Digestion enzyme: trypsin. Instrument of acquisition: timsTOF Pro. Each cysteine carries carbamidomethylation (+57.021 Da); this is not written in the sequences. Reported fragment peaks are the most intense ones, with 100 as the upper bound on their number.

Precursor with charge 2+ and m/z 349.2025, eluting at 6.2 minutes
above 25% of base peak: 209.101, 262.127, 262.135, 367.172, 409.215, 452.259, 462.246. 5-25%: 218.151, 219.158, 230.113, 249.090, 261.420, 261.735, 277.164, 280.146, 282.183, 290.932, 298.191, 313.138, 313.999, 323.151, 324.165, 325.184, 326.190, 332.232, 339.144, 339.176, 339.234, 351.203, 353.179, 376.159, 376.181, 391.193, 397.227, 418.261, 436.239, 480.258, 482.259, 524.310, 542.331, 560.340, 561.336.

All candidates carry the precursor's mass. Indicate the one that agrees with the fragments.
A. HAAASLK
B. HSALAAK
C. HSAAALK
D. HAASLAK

D

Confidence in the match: 95%
Annotation: {"y2": 218.151, "y4": 418.261, "y6": 560.340, "b2": 209.101, "b3": 280.146, "b4": 367.172, "b5": 480.258, "y6-H2O": 542.331, "b3-H2O": 262.127, "b5-H2O": 462.246, "a4": 339.176, "a5": 452.259, "AAS internal": 230.113}